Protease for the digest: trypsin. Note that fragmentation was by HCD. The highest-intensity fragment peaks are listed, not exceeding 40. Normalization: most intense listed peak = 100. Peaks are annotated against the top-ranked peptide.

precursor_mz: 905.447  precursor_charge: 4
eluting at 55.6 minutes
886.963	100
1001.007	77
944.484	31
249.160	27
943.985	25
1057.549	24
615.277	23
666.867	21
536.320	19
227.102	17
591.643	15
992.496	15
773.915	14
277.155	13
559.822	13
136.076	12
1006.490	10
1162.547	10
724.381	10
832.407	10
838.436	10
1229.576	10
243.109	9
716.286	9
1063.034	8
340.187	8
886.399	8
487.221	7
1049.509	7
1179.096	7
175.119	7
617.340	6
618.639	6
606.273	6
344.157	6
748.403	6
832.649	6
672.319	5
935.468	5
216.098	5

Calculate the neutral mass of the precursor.
3617.759 Da, the result of (m/z minus 1.00728) times 4.

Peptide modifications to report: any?
Yes, this peptide has oxidation on M6.

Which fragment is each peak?
y1 +R 175.119, y4 +TFI 536.320, y6 +PD 748.403, y9^2 +ITR 559.822, y11^2 +VD 666.867, y12^2 +D 724.381, y13^2 +V 773.915, y14^2 +E 838.436, y15^2 +P 886.963, y15^3 591.643, y16^2 +N 943.985, y17^2 +N 1001.007, y18^2 +I 1057.549, b2 +YL 277.155, b10 1162.547, y16-17^2 935.468, y17-17^2 992.496, a2 249.160, internal-TN 216.098, internal-PE 227.102, internal-NQ 243.109, internal-LPE 340.187, internal-TNQ 344.157, internal-PEIM(ox) 487.221, imm. Y 136.076, y16^2 13C 944.484

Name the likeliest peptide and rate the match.
YLPEIM(ox)NDGLTNQINNPEVDVDITRPDTFIR
Estimated confidence: near certain, 99%

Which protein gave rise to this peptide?
Glypican-6 (GPC6, Q9Y625), residues 431 to 461.

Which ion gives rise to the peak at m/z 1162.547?
The signal at m/z 1162.547 corresponds to b10, namely the first 10 residues (YLPEIMNDGL), charge 1+.

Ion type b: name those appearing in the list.
b2 and b10.

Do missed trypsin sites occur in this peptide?
No site was missed.